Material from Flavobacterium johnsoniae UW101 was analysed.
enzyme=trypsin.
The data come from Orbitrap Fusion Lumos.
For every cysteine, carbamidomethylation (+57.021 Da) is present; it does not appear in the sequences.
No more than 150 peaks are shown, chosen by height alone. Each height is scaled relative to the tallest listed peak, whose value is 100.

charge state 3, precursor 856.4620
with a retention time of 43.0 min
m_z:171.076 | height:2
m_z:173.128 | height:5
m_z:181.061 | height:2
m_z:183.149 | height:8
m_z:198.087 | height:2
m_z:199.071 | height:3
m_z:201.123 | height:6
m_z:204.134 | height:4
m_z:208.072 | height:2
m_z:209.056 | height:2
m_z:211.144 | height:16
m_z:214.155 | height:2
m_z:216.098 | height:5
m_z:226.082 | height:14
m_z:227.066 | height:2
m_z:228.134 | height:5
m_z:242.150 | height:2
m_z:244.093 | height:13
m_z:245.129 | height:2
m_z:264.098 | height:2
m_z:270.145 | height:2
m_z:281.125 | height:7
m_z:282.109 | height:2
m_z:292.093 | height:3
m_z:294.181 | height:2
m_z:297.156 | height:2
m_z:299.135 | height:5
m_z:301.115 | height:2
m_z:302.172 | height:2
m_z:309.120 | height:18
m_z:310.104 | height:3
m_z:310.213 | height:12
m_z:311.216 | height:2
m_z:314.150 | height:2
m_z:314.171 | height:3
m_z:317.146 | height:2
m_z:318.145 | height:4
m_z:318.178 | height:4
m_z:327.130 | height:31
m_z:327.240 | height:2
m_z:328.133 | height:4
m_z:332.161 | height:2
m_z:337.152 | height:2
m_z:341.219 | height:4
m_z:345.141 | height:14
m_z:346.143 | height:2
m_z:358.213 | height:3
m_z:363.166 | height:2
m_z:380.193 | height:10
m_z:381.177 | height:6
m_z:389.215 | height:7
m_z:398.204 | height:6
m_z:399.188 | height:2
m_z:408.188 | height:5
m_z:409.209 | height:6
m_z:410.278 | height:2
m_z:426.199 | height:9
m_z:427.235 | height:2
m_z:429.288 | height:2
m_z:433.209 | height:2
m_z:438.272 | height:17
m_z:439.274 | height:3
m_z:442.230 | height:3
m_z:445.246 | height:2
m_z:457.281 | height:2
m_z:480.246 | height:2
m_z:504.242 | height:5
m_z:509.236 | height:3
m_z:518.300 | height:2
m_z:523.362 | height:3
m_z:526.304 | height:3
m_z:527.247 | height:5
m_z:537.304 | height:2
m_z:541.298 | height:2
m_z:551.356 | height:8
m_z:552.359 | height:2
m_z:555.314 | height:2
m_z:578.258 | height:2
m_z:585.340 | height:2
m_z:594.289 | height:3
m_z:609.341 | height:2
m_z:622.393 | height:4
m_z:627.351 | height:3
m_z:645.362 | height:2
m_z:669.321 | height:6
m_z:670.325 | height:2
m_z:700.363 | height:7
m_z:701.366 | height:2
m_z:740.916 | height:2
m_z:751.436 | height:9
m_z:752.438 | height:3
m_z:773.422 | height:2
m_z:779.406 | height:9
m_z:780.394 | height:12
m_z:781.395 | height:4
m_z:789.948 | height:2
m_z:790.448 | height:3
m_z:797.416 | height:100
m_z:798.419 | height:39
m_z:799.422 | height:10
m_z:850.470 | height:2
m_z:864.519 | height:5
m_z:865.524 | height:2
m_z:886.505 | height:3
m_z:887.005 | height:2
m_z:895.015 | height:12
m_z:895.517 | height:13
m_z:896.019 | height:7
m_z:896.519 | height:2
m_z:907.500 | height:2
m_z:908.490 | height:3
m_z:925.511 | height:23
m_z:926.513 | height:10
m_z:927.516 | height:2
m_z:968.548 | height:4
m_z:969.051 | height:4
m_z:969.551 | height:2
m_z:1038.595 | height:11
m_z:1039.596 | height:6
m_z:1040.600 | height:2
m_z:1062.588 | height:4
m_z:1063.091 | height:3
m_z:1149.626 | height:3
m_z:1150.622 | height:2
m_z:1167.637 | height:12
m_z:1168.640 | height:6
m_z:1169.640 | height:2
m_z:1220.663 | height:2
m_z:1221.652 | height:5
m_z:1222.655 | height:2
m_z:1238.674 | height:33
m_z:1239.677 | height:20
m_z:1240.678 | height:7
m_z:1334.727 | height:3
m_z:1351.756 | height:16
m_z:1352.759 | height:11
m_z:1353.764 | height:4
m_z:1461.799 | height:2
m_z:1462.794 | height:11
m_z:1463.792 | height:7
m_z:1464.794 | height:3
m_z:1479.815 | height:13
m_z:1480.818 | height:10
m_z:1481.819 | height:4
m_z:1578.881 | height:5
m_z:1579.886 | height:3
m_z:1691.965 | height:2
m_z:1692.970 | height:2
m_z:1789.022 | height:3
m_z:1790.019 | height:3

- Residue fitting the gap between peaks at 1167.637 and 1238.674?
  Delta = 71.037; match: alanine (A) (residue mass 71.037).

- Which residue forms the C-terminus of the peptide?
  K, lysine.

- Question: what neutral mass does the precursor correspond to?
  2566.364 Da, obtained as 3 × (m/z − 1.00728).

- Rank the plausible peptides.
  ENTVTSFPLVQIAEIKPPVDANGK [confident]

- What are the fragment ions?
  [(797.42, "y8"), (798.42, "y8 M+1"), (1238.67, "y12"), (327.13, "b3-H2O"), (925.51, "y9"), (1239.68, "y12 M+1"), (438.27, "int PLVQ"), (1351.76, "y13"), (211.14, "int PL"), (345.14, "b3"), (226.08, "b2-H2O"), (895.52, "y17²⁺ M+1"), (244.09, "b2"), (1479.82, "y14"), (310.21, "int PLV"), (895.02, "y17²⁺"), (1167.64, "y11"), (780.39, "y8-NH3"), (1462.79, "y14-NH3"), (1352.76, "y13 M+1"), (1038.60, "y10"), (926.51, "y9 M+1"), (799.42, "y8 M+2"), (1480.82, "y14 M+1"), (426.20, "b4-H2O"), (779.41, "y8-H2O"), (183.15, "int PL-CO"), (551.36, "int PLVQI"), (1240.68, "y12 M+2"), (389.22, "y4"), (896.02, "y17²⁺ M+2"), (700.36, "y7"), (1463.79, "y14-NH3 M+1"), (1168.64, "y11 M+1"), (201.12, "int TV"), (1039.60, "y10 M+1"), (409.21, "int PPVD"), (1578.88, "y15"), (173.13, "int TV-CO"), (504.24, "y5"), (216.10, "a2"), (228.13, "int VQ"), (527.25, "b5-H2O"), (1221.65, "y12-NH3"), (622.39, "int PLVQIA"), (1481.82, "y14 M+2"), (1353.76, "y13 M+2"), (781.40, "y8-NH3 M+1"), (968.55, "y18²⁺"), (328.13, "b3-H2O M+1"), (969.05, "y18²⁺ M+1"), (318.18, "y3"), (204.13, "y2"), (341.22, "int LVQ"), (1062.59, "y20²⁺"), (1579.89, "y15 M+1"), (358.21, "int FPL"), (442.23, "int QIAE"), (594.29, "int PPVDAN"), (1790.02, "y17 M+1"), (1464.79, "y14-NH3 M+2"), (1789.02, "y17"), (1063.09, "y20²⁺ M+1"), (886.51, "y17-NH3²⁺"), (1149.63, "y11-H2O"), (908.49, "y9-NH3"), (790.45, "y15²⁺ M+1"), (439.27, "int PLVQ M+1"), (314.17, "int IAE"), (1334.73, "y13-NH3"), (480.25, "int PPVDA"), (346.14, "b3 M+1"), (1150.62, "y11-H2O M+1"), (789.95, "y15²⁺"), (969.55, "y18²⁺ M+2"), (1222.66, "y12-NH3 M+1"), (927.52, "y9 M+2"), (311.22, "int PLV M+1"), (896.52, "y17²⁺ M+3"), (1461.80, "y14-H2O"), (701.37, "y7 M+1"), (1169.64, "y11 M+2"), (332.16, "int SFP"), (314.15, "int SFP-H2O"), (907.50, "y9-H2O"), (1040.60, "y10 M+2"), (552.36, "int PLVQI M+1"), (1691.97, "y16"), (214.16, "int QI-CO"), (433.21, "int TSFP"), (457.28, "int FPLV"), (242.15, "int QI"), (1220.66, "y12-H2O"), (294.18, "int PPV"), (887.01, "y17-NH3²⁺ M+1"), (245.13, "int FP"), (302.17, "int TVT"), (445.25, "int SFPL"), (227.07, "b2-NH3"), (301.12, "int DAN"), (1692.97, "y16 M+1"), (317.15, "a3")]

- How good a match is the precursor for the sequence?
  By calculation the m/z is 856.4620, which means an error of 0.0 ppm.